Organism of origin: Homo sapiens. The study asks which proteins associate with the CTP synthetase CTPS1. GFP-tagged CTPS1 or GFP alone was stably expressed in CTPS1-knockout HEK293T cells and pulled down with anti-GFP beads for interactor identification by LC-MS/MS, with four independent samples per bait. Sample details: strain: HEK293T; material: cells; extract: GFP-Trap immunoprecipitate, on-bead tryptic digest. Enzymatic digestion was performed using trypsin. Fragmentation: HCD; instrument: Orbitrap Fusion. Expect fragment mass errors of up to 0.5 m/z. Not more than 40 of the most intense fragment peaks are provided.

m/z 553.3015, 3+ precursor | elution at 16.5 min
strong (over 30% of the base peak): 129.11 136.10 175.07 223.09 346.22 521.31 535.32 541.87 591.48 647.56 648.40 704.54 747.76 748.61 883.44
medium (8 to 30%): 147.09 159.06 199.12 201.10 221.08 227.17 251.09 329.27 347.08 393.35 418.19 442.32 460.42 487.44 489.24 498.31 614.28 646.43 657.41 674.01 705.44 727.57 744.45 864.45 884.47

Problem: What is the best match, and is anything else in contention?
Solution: YSLIVAQHVEKEGGK (prob. 0.99)

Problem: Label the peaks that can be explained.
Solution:
m/z 591.48: y11 2+
m/z 136.10: imm. Y
m/z 704.54: y13 2+
m/z 541.87: y10 2+
m/z 223.09: a2
m/z 129.11: y1-H2O
m/z 883.44: y8
m/z 251.09: b2
m/z 442.32: y8 2+
m/z 147.09: y1
m/z 884.47: y8 13C

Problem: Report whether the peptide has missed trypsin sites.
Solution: Yes: after K11 (1 in all).